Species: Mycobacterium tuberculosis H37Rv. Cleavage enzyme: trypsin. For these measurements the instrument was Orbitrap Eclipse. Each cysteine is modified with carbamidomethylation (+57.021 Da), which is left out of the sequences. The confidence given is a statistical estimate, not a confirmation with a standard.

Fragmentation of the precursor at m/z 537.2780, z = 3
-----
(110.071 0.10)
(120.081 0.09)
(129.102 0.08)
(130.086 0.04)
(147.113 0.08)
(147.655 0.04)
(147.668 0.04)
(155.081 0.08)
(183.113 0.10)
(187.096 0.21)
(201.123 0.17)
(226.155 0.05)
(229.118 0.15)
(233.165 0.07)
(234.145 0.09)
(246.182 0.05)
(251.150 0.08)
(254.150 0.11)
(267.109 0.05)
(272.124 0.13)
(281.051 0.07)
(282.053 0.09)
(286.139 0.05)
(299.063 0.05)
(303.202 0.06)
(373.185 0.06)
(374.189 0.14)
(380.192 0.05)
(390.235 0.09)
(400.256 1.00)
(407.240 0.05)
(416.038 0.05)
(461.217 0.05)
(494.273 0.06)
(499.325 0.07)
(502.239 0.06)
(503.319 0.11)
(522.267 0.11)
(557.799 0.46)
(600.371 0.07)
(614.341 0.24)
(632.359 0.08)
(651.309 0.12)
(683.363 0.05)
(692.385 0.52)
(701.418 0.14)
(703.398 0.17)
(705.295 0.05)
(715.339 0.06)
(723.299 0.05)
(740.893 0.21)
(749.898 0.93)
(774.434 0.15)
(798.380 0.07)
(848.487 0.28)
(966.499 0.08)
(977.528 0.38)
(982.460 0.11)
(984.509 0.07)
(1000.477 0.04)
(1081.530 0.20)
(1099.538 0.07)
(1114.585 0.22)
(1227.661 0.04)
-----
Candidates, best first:
#1 FLSMDEIAAEIGVSK: confident
Modifications: none | Calculated monoisotopic mass: 1608.8069 Da | Precursor error: +3.3 ppm | Intensity explained: 13% | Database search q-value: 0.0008 | Taxon: Mycobacterium tuberculosis | Stretches of unproven order: F1-E6, G12-V13
Assignments:
120.081 → immonium F
129.102 → y1-H2O
130.086 → y1-NH3
147.113 → y1
233.165 → a2
234.145 → y2
390.235 → y4
461.217 → b4-H2O
503.319 → y5
632.359 → y6
703.398 → y7
705.295 → b6-H2O
723.299 → b6
774.434 → y8
Another precursor seems to contribute: IDGVLHEFTTVPGVK/3 at m/z 537.96, with b2 229.118, y2 246.182, b3 286.139, y3 303.202, y4 400.256, y5 499.325, y6 600.371, y7 701.418, y8 848.487, y9 977.528, y10 1114.585